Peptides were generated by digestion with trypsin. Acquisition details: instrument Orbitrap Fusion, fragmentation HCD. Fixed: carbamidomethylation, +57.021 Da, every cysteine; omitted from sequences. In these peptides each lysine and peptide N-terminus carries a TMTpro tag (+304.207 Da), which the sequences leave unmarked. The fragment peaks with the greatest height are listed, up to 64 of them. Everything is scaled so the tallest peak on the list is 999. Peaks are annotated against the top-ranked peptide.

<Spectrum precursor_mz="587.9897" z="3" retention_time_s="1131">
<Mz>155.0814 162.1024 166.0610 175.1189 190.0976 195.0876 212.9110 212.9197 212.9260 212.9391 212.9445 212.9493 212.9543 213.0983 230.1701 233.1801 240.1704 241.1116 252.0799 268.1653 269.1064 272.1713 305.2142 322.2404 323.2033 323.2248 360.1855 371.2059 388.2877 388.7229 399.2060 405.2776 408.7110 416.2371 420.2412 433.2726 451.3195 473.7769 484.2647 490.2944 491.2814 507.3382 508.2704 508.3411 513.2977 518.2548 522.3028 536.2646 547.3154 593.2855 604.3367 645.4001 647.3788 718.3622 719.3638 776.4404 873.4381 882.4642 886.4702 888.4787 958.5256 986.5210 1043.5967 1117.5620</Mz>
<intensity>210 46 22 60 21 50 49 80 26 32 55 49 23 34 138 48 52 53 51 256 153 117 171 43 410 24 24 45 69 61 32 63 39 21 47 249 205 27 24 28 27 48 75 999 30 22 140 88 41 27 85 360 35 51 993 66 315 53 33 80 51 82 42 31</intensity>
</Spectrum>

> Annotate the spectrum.
451.3195 = y1 +K | 508.3411 = y2 +G | 645.4001 = y3 +H | 323.2033 = y3^2+ | 776.4404 = y4 +M | 388.7229 = y4^2+ | 473.7769 = y6^2+ +GL | 1043.5967 = y7 +P | 522.3028 = y7^2+ | 433.2726 = b1 +Q | 490.2944 = b2 +G | 547.3154 = b3 +G | 604.3367 = b4 +G | 719.3638 = b5 +D | 873.4381 = b7 +PG | 986.5210 = b8 +L | 1117.5620 = b9 +M | 405.2776 = a1 | 958.5256 = a8 | 155.0814 = internal PG | 195.0876 = internal HG | 241.1116 = internal MH-28 | 268.1653 = internal PGL | 269.1064 = internal MH | 399.2060 = internal PGLM | 536.2646 = internal PGLMH | 593.2855 = internal PGLMHG | 305.2142 = tag ion

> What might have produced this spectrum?
QGGGDPGLMHGK 99%

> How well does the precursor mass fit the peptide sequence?
The theoretical value, m/z 587.9902, yields a relative error of -0.9 ppm.